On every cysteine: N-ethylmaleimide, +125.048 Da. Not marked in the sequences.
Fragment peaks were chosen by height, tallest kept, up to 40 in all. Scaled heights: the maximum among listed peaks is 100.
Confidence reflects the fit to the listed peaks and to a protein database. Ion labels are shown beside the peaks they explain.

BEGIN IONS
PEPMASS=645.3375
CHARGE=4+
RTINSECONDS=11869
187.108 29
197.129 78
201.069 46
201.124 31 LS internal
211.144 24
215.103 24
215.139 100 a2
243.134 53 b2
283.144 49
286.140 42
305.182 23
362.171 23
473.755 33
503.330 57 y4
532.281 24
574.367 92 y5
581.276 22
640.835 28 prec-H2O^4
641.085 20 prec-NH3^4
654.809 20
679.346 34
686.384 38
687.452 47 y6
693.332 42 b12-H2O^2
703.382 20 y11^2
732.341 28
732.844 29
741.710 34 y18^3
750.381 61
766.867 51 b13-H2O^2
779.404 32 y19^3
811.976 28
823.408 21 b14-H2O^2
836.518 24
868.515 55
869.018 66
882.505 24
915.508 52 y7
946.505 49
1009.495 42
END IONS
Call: ELLSGHVNHWTEFLCLASLRK (90%)
Mods: only the fixed ones | Formula: C117H180N32O32S | Monoisotopic mass: 2577.3162 Da | Mass error: +1.8 ppm | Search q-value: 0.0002 | Source protein: Ectopic P granules protein 5 homolog (Epg5, Q9VE34) | Residues: 1307-1327 | Order taken from the database: E1-L2, S4-W10, T11-L14, S18-K21

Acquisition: The sample was taken from Drosophila melanogaster. Recorded for this sample: strain: S2R+; material: cells; genotype: control knockdown (lacZ dsRNA). Proteolysis was carried out with trypsin. Fragmentation: HCD; instrument: Q Exactive Plus.